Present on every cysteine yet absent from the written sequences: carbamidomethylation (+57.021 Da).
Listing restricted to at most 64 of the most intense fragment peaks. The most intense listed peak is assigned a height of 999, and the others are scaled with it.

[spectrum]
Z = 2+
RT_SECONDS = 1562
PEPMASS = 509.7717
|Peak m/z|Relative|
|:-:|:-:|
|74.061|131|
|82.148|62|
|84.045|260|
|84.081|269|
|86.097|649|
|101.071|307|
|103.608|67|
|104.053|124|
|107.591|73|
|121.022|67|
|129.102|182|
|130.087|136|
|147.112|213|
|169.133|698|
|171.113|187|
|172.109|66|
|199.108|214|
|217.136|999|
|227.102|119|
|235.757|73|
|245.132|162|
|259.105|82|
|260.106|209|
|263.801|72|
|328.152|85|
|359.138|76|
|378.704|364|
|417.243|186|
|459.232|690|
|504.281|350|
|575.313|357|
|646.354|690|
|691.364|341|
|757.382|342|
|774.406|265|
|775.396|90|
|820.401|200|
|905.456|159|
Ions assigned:
147.112 y1 +K
417.243 y4 +GNV
504.281 y5 +S
575.313 y6 +A
646.354 y7 +A
774.406 y8 +Q
905.456 y9 +M
245.132 b2 +IM
129.102 y1-H2O
130.087 y1-NH3
757.382 y8-NH3
378.704 y8-H2O^2
217.136 a2
259.105 int(SGN)
260.106 int(MQ)
84.045 imm. Q-NH3
84.081 imm. K-NH3
86.097 imm. L/I
101.071 imm. Q
104.053 imm. M
Plausible peptides:
- IMQAASGNVK (confidence 99%)
Theoretical neutral mass: 1017.5277 Da
Precursor error: +1.1 ppm
Bond coverage: 7 of 9
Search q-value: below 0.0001
Protein: Betaine-aldehyde dehydrogenase (BATR1942_13345, A0ABM5M0A5)
Measured neutral mass: 1017.529 Da

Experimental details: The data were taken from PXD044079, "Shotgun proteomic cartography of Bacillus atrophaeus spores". Sample species: Bacillus atrophaeus ATCC 9372. Digest: trypsin. Spectra from Q Exactive HF.